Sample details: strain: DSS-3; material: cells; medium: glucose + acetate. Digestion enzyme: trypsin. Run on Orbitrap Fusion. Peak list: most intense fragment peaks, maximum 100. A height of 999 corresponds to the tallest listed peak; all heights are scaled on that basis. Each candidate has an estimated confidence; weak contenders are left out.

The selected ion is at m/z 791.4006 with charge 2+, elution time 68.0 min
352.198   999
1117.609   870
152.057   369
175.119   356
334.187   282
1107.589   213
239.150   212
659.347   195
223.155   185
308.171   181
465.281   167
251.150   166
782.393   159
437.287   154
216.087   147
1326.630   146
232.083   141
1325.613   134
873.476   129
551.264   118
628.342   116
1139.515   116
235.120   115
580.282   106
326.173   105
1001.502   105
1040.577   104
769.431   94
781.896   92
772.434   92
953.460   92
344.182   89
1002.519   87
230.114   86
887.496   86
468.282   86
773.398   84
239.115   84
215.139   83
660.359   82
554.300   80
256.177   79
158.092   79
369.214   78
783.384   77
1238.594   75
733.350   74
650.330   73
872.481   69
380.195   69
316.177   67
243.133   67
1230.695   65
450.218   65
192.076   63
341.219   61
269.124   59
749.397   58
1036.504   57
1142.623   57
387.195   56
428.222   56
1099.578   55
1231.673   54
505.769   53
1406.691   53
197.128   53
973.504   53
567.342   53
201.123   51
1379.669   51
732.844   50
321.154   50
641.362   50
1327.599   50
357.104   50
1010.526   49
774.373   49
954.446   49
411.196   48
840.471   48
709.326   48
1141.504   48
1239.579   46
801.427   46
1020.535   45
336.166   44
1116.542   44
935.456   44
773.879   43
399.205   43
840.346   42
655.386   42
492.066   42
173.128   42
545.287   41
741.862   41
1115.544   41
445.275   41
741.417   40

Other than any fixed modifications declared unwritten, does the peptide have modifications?
No, there is none to report.

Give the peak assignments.
158.092: y1-NH3
175.119: y1
215.139: a2
243.133: b2
326.173: b3-H2O
344.182: b3
387.195: y3-NH3
505.769: y9^2
545.287: y10-H2O^2
554.300: y10^2
659.347: y6
709.326: b6
772.434: y7
782.393: precursor-H2O^2
873.476: y8
1002.519: b9-H2O
1010.526: y9
1020.535: b9
1107.589: y10

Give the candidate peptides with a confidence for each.
ELTMPHTIPSAQTR - probable, 90%; or VRSVGELMENQYR at M+1 - unlikely, 5%
Further peaks fit a co-eluting peptide: ITHIPTGIVVTSSEK/2 at m/z 791.44, with b3 352.198, y4 450.218, b4 465.281, y5 551.264, y6 650.330, y11 1117.609, y12 1230.695